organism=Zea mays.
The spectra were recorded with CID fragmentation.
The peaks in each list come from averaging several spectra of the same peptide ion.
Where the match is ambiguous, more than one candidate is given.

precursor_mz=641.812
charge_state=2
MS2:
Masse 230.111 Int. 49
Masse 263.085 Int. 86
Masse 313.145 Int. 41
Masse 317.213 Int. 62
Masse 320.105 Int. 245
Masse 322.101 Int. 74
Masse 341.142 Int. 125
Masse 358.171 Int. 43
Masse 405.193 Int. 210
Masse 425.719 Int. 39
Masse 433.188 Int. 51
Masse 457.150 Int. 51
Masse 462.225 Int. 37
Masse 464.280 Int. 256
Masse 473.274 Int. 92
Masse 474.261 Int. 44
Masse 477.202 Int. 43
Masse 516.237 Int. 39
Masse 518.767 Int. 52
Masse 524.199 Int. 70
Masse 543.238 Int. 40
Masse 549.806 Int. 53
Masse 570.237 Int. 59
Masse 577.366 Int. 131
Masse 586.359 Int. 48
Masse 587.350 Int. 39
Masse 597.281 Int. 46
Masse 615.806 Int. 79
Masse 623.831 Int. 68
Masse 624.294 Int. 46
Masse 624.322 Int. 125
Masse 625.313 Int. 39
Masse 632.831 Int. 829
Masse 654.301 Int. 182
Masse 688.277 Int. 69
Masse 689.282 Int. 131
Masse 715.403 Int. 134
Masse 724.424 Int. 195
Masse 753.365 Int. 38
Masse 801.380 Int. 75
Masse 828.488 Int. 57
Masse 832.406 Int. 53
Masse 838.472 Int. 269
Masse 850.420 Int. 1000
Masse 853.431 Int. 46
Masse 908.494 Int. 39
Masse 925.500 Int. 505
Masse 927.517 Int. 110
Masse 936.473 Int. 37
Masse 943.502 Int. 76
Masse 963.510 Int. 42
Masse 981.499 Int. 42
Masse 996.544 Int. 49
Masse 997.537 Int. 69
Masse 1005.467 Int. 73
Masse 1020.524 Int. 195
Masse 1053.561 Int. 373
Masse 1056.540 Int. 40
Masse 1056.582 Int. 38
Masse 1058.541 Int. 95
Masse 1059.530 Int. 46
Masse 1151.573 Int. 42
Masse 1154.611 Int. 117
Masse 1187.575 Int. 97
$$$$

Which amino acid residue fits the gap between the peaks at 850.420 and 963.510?
The separation is 113.090, consistent with leucine or isoleucine (L/I) at residue mass 113.084.

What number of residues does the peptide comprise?
It contains 12 residues.

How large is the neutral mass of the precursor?
It is 1281.609 Da, since (m/z − 1.00728) × 2 gives that value.

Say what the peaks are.
* 597.28 = y5
* 654.30 = y6 +G
* 753.37 = y7 +V
* 850.42 = y8 +P
* 963.51 = y9 +I
* 1020.52 = y10 +G
* 263.09 = b2 +MM
* 320.11 = b3 +G
* 433.19 = b4 +I
* 832.41 = y8-H2O
* 405.19 = a4
* 516.24 = PVGFD internal

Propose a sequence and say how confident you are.
* MMGIPVGFDSTK, probability 0.99

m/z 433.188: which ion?
That's b4 at m/z 433.188, in other words the first 4 residues (MMGI), charge 1+.

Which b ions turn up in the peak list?
b2, b3 and b4.

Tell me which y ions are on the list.
y5, y6, y7, y8, y9 and y10.

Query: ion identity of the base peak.
For m/z 850.420, the assignment is y8: the last 8 residues (PVGFDSTK), charge 1+.